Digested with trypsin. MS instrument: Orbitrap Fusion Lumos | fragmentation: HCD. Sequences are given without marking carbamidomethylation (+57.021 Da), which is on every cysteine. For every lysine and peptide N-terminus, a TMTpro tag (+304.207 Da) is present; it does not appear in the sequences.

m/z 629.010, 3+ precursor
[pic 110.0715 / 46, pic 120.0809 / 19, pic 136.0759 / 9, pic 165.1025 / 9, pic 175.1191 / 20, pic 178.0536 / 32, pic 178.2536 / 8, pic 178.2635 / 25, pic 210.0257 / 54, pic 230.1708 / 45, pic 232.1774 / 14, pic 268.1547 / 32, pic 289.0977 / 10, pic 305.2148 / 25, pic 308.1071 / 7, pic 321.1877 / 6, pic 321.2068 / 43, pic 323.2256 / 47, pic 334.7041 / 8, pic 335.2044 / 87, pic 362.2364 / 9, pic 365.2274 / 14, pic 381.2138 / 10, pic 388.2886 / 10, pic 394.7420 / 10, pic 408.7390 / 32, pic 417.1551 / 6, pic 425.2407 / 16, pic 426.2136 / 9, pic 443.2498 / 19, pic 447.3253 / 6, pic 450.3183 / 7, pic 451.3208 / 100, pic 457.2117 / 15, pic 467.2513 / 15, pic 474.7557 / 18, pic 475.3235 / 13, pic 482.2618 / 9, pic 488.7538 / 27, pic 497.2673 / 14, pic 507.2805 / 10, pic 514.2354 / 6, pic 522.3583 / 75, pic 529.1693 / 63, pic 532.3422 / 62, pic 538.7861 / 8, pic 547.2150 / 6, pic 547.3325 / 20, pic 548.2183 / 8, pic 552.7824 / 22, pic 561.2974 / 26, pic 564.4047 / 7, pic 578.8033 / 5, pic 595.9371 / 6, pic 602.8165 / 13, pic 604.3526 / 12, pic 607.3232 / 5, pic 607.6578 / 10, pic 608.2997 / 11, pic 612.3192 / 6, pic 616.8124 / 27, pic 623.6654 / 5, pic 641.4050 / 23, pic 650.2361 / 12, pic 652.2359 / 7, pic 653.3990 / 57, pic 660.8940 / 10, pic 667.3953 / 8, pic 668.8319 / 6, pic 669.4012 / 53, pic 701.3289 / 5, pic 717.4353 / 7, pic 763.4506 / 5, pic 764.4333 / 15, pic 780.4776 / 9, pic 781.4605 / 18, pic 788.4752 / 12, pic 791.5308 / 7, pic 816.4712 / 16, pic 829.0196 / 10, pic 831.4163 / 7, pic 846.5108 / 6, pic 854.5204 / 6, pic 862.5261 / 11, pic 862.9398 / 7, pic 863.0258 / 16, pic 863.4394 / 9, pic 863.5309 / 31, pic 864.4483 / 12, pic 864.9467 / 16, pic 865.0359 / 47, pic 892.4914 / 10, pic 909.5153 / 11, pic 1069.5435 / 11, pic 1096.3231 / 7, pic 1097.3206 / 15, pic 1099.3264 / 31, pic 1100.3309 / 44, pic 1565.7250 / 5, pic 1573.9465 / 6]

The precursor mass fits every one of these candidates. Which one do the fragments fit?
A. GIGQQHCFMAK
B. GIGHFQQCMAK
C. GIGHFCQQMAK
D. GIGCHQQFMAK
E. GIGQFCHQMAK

Answer: C
Compare the matched b and y ions: 7 for A, 12 for B, 16 for C, 7 for D and 9 for E.

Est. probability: 0.99
Peak assignments:
110.0715,imm(H)
120.0809,imm(F)
305.2148,whole tag
335.2044,b4^2
362.2364,b1
408.7390,b5^2
417.1551,internal CQQ
447.3253,a2
451.3208,y1
475.3235,b2
488.7538,b6^2
522.3583,y2
532.3422,b3
552.7824,b7^2
608.2997,b8-NH3^2
616.8124,b8^2
641.4050,a4
653.3990,y3
668.8319,y8-NH3^2
669.4012,b4
763.4506,y4-H2O
764.4333,y4-NH3
781.4605,y4
788.4752,a5
816.4712,b5
892.4914,y5-NH3
909.5153,y5
1069.5435,y6